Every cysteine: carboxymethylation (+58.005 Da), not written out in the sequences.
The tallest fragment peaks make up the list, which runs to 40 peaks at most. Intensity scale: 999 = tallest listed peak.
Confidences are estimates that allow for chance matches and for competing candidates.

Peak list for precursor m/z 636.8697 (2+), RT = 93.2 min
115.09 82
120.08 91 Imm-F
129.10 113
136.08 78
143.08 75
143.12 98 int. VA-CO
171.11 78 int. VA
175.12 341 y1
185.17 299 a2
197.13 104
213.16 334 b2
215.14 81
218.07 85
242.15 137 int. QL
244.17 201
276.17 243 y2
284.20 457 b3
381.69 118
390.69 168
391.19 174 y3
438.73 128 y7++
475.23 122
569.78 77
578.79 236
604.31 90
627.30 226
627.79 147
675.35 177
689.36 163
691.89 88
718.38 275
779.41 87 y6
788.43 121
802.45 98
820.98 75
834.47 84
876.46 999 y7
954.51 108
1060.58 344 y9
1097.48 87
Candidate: LVALPFQLDTR
Match confidence: very high
Other candidates: none
Error: +0.8 ppm; Bonds covered: 7 of 10; Order not shown by the fragments: L1-V2, F6-L8

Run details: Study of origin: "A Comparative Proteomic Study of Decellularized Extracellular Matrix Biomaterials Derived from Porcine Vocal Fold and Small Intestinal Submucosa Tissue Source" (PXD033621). The sample material stems from Sus scrofa. Conditions of this sample: material: vocal fold; treatment: decellularized. Enzymatic digestion was performed using trypsin. The instrument in this experiment was Orbitrap Fusion.